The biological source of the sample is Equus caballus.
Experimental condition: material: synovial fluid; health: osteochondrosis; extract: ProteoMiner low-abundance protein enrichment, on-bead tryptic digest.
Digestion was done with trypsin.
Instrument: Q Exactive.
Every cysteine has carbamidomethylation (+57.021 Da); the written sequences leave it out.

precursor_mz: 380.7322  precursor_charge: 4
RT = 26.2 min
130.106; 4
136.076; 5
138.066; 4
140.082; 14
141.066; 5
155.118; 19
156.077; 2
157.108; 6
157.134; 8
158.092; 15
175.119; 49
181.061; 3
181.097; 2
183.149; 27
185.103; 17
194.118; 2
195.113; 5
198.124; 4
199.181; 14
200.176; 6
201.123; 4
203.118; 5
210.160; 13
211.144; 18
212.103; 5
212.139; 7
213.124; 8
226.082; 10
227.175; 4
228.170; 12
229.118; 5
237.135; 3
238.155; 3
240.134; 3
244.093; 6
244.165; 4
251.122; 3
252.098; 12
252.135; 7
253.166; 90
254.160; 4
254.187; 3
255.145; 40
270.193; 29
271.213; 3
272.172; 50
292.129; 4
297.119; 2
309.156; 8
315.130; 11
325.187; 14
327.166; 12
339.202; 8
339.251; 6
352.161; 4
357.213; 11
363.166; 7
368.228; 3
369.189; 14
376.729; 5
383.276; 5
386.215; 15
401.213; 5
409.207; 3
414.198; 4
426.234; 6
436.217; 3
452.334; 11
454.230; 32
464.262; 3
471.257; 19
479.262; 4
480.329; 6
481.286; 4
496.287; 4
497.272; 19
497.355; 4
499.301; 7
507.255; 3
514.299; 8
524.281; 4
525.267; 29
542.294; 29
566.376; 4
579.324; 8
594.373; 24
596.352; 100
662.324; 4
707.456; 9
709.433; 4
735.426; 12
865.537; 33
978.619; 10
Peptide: KVENALIRPINPR 0.99
Modifications: none | Monoisotopic mass: 1518.8994 Da | Share of listed intensity explained: 61% | Backbone bonds with an ion: 11 of 12 | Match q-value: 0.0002 | From protein: Vitamin K-dependent protein S (PROS1, A0A3Q2HAN3) | Protein positions: 670-682 | Measured neutral mass: 1518.900 Da | Stretches of unproven order: K1-V2
Assigned peaks: 157.108 y1-H2O | 158.092 y1-NH3 | 175.119 y1 | 199.181 internal-LI-CO | 200.176 a2 | 201.123 internal-VE-CO | 210.160 b2-H2O | 211.144 b2-NH3 | 212.103 internal-NP | 226.082 internal-EN-H2O | 227.175 internal-LI | 228.170 b2 | 229.118 internal-VE | 244.093 internal-EN | 254.160 y2-H2O | 255.145 y2-NH3 | 270.193 internal-IR | 272.172 y2 | 297.119 internal-ENA-H2O | 315.130 internal-ENA | 325.187 internal-PIN | 339.202 b3-H2O | 357.213 b3 | 369.189 y3-NH3 | 376.729 y6 2+ | 383.276 internal-LIR | 386.215 y3 | 414.198 internal-VENA | 454.230 b4-NH3 | 471.257 b4 | 480.329 internal-LIRP | 481.286 y4-H2O | 499.301 y4 | 514.299 a5 | 524.281 b5-H2O | 525.267 b5-NH3 | 542.294 b5 | 579.324 y5-NH3 | 596.352 y5 | 735.426 y6-NH3 | 865.537 y7 | 978.619 y8